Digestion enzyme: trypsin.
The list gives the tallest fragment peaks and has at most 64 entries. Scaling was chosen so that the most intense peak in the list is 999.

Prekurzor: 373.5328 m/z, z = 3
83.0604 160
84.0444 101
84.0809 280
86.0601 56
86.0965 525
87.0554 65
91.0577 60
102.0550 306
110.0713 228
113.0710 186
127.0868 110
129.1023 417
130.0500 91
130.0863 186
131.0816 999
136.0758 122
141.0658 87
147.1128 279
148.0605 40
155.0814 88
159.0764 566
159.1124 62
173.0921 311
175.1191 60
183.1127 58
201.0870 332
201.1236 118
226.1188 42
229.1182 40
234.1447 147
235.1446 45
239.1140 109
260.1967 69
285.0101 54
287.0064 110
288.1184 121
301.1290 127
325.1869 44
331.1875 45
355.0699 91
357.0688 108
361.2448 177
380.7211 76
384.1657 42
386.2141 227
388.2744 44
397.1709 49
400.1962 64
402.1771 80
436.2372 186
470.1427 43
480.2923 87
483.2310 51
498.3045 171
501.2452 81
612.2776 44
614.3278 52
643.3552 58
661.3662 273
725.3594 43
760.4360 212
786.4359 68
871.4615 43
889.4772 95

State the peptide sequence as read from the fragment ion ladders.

The precursor ion at m/z 373.5328 carries charge 3+, so its neutral mass is 1117.577 Da.

With water plus a proton (19.018) as the starting point, the y ladder from the C-terminus reads:
y1 147.1128: +128.0950 = K
y2 260.1967: +113.0839 = L/I
y3 361.2448: +101.0481 = T
y4 498.3045: +137.0597 = H
y5 661.3662: +163.0617 = Y
y6 760.4360: +99.0698 = V
y7 889.4772: +129.0412 = E
Last y -> MH+ (whole peptide): 229.11 = a gap that could be Q + T

These steps get as far as (229.11 Da)EVYHTLK, leaving the gaps open. L = Leu or Ile.

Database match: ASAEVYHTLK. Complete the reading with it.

The gap of 229.11 is ASA, calculated 229.106.
Total: 1117.577 Da calculated, 1117.577 Da from the precursor.

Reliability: 99%
Peak identities: 84.0444 (imm(E-H2O)); 84.0809 (imm(K-NH3)); 86.0965 (imm(L/I)); 102.0550 (imm(E)); 110.0713 (imm(H)); 129.1023 (y1-H2O); 130.0863 (y1-NH3); 131.0816 (a2); 136.0758 (imm(Y)); 141.0658 (b2-H2O); 147.1128 (y1); 159.0764 (b2); 173.0921 (int. AE-CO); 201.0870 (int. AE); 201.1236 (int. EV-CO); 229.1182 (int. EV); 239.1140 (int. HT); 260.1967 (y2); 288.1184 (int. SAE); 301.1290 (int. YH); 331.1875 (y5²⁺); 361.2448 (y3); 380.7211 (y6²⁺); 384.1657 (int. YHT-H2O); 400.1962 (int. VYH); 402.1771 (int. YHT); 436.2372 (y7-H2O²⁺); 480.2923 (y4-H2O); 498.3045 (y4); 501.2452 (int. VYHT); 643.3552 (y5-H2O); 661.3662 (y5); 760.4360 (y6); 871.4615 (y7-H2O); 889.4772 (y7)